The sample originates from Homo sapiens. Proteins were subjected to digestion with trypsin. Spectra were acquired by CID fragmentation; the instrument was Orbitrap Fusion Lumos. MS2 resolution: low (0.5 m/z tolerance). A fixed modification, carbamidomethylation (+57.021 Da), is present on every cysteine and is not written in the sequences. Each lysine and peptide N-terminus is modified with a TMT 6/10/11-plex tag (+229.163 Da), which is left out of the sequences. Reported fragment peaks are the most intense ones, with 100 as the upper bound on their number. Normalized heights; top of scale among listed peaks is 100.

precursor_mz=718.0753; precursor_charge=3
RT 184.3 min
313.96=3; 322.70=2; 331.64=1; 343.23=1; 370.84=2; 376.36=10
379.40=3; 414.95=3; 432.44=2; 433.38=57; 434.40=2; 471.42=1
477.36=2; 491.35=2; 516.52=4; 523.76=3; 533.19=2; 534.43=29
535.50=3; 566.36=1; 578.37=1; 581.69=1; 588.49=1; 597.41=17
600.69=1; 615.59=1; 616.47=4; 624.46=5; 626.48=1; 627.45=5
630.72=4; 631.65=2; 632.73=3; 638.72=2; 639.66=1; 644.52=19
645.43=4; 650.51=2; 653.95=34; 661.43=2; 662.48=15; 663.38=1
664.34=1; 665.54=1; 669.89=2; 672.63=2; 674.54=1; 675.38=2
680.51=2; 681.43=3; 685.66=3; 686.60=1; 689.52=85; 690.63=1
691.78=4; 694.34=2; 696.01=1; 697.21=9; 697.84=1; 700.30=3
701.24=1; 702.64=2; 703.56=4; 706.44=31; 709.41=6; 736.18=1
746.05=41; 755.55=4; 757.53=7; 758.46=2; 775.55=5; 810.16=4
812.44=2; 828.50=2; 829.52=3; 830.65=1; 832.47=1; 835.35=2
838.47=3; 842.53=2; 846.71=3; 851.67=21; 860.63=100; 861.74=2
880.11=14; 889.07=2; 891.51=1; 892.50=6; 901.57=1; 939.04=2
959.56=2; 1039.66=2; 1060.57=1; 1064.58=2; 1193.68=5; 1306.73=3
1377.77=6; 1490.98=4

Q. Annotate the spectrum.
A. [(376.36, "y1 +K"), (433.38, "y2 +G"), (534.43, "y3 +T"), (662.48, "y4 +Q"), (775.55, "y5 +L"), (846.71, "y6 +A"), (616.47, "b3 +LCL"), (703.56, "b4 +S"), (1193.68, "b8"), (597.41, "b8 2+"), (1306.73, "b9 +L"), (653.95, "b9 2+"), (1377.77, "b10 +A"), (689.52, "b10 2+"), (1490.98, "b11 +L"), (746.05, "b11 2+"), (810.16, "b12 2+ +Q"), (860.63, "b13 2+ +T"), (889.07, "b14 2+ +G"), (644.52, "y4-H2O"), (757.53, "y5-H2O"), (680.51, "b10-H2O 2+"), (851.67, "b13-H2O 2+"), (880.11, "b14-H2O 2+"), (434.40, "y2 isotope"), (535.50, "y3 isotope"), (663.38, "y4 isotope"), (758.46, "y5-H2O isotope")]

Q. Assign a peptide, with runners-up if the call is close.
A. LCLSPTYELALQTGK, 0.99